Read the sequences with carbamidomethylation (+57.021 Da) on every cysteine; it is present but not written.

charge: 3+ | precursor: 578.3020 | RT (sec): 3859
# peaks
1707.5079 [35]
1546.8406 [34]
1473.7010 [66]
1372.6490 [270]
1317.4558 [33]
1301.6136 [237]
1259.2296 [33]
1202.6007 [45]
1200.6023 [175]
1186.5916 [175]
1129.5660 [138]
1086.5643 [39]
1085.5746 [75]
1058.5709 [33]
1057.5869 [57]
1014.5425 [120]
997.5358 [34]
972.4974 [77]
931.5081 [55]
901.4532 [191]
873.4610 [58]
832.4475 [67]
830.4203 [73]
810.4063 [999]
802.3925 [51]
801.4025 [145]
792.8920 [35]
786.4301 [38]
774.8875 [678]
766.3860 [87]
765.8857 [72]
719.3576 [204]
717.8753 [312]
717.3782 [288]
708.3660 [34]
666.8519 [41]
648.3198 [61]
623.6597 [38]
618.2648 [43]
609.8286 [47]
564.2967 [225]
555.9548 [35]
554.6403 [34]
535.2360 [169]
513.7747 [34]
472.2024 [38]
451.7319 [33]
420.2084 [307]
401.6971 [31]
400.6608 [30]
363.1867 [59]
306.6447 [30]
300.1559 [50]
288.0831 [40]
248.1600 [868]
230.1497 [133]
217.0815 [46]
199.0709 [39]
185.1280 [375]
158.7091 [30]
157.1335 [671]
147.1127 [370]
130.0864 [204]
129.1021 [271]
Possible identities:
1) IADTNMRVIALDGDTK (0.99)
PTMs: none | Mass error: +0.9 ppm | Bonds covered: 14 of 15 | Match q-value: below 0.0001 | Source protein: transketolase (LOC113499721, A0A7E5W6G7) | Organism: Trichoplusia ni | Observed mass: 1731.884 Da | Residues whose order the peaks leave open: M6-R7
Labelled peaks: y1-H2O 129.1021, y1-NH3 130.0864, y1 147.1127, a2 157.1335, b2 185.1280, internal DT-H2O 199.0709, internal DT 217.0815, y2-H2O 230.1497, y2 248.1600, internal DGD 288.0831, b3 300.1559, y3 363.1867, b7^2 401.6971, y4 420.2084, y5 535.2360, y11^2 609.8286, y6 648.3198, y12^2 666.8519, y13-H2O^2 708.3660, y13^2 717.3782, y13^2 M+1 717.8753, y7 719.3576, y14-H2O^2 765.8857, y14-H2O^2 M+1 766.3860, y14^2 774.8875, y15-H2O^2 801.4025, b7 802.3925, y15^2 810.4063, y8 832.4475, a8 873.4610, b8 901.4532, y9 931.5081, b9 1014.5425, a10 1057.5869, b10 1085.5746

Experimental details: The sample is from Trichoplusia ni. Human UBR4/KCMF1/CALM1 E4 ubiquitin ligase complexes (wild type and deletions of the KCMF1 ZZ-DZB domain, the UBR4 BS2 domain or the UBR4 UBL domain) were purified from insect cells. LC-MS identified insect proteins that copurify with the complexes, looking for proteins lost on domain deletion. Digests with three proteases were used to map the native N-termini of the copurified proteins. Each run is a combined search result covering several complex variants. enzyme=trypsin. The mass spectrometer used was Orbitrap Exploris 480, with HCD as the fragmentation method.